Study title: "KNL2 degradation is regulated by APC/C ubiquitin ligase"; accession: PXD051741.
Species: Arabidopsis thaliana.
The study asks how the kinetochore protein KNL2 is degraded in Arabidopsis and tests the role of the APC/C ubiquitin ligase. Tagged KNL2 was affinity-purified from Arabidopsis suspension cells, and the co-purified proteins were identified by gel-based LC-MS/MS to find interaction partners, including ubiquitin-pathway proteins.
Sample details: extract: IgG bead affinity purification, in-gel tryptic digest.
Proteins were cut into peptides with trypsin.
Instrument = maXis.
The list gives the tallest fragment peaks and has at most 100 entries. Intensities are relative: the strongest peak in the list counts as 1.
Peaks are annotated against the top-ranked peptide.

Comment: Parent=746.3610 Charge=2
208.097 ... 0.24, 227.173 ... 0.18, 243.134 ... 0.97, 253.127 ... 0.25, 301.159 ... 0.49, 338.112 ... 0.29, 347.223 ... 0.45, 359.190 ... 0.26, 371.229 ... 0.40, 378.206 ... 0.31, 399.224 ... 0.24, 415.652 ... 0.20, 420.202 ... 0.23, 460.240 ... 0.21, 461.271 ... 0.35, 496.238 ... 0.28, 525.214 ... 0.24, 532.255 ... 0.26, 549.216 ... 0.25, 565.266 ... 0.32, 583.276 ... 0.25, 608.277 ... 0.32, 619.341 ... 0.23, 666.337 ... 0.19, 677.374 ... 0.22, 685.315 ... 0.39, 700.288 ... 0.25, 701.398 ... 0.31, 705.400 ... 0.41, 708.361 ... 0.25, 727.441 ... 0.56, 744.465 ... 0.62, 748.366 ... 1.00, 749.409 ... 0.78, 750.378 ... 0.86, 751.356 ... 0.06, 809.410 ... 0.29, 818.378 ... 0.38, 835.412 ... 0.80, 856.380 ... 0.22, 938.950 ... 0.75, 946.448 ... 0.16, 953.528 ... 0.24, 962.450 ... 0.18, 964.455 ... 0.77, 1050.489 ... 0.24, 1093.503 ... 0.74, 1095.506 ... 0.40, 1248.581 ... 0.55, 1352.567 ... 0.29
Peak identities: 461.271 is y4; 619.341 is y6; 835.412 is y8; 964.455 is y9; 1093.503 is y10; 243.134 is b2; 399.224 is b4; 946.448 is y9-18; 371.229 is a4
Proposed peptides:
1) LEGVEEDTSANVTK [confident]
Calculated mass: 1490.7100 Da
Precursor mass error: -1.7 ppm
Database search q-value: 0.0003
Measured neutral mass: 1490.707 Da